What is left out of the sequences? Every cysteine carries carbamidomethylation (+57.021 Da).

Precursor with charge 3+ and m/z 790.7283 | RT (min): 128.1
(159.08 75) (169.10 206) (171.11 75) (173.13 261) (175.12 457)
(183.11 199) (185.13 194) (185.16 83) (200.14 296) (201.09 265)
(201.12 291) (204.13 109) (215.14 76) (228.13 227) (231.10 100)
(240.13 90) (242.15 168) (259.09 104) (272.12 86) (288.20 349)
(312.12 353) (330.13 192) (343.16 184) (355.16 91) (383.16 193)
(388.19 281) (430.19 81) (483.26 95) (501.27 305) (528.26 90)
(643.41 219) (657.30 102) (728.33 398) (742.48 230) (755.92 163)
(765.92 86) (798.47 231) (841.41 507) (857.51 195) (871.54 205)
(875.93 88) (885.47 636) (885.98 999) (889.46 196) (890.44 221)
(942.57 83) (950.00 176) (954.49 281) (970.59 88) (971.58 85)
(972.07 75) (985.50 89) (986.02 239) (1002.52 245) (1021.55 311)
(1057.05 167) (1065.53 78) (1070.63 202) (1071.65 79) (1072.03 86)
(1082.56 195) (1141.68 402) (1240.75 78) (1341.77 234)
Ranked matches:
- EEAAAEPAAPAGPSELDVLLEIR + a sodium ion in place of a proton (+21.982 Da) (site open) - 90%
Protein: Large-conductance mechanosensitive channel (mscL, Q5LMR7) | Observed mass: 2369.163 Da
Peaks accounted for: 175.12 = y(1), 231.10 = a(2), 240.13 = int. PAA, 259.09 = b(2), 272.12 = int. EAA, 288.20 = y(2), 312.12 = b(3)-H2O, 330.13 = b(3), 343.16 = int. EAAA, 383.16 = b(4)-H2O, 643.41 = y(5), 742.48 = y(6), 765.92 = y(14)^2, 857.51 = y(7), 885.47 = y(17)^2, 885.98 = y(17)^2+i, 950.00 = y(18)^2, 970.59 = y(8), 985.50 = y(19)^2

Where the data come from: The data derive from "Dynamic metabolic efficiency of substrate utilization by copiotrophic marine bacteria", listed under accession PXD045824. Species listed for the study: Alteromonas macleodii and Ruegeria pomeroyi DSS-3. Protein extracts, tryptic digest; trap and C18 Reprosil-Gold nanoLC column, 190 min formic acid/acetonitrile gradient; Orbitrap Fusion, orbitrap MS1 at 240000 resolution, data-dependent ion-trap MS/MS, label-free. Conditions of this sample: strain: DSS-3; material: cells; medium: acetate. Proteins were subjected to digestion with trypsin. The instrument in this experiment was Orbitrap Fusion.